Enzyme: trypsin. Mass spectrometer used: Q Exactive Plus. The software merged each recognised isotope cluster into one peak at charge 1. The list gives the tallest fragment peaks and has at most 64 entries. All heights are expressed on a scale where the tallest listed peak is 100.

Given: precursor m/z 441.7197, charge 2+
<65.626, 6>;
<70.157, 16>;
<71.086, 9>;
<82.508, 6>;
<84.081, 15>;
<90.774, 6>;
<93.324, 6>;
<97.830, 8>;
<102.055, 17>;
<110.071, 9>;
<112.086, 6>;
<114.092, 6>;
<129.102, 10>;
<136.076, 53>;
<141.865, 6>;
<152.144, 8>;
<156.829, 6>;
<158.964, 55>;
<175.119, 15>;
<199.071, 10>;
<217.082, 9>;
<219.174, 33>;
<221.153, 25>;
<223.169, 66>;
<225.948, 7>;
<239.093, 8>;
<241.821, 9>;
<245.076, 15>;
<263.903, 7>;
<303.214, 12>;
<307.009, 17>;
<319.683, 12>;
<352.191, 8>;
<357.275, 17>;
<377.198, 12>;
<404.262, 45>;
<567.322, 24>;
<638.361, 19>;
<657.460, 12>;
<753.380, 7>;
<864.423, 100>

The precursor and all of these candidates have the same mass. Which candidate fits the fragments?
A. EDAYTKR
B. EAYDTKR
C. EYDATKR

The answer is EDAYTKR, option A.

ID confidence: 99%
Annotation: immonium K-NH3 (84.081), a1 (102.055), immonium R-NH3 (112.086), immonium Y (136.076), y1 (175.119), a2 (217.082), b2 (245.076), y2 (303.214), y5²⁺ (319.683), y6²⁺ (377.198), y3 (404.262), y4 (567.322), y5 (638.361), y6 (753.380)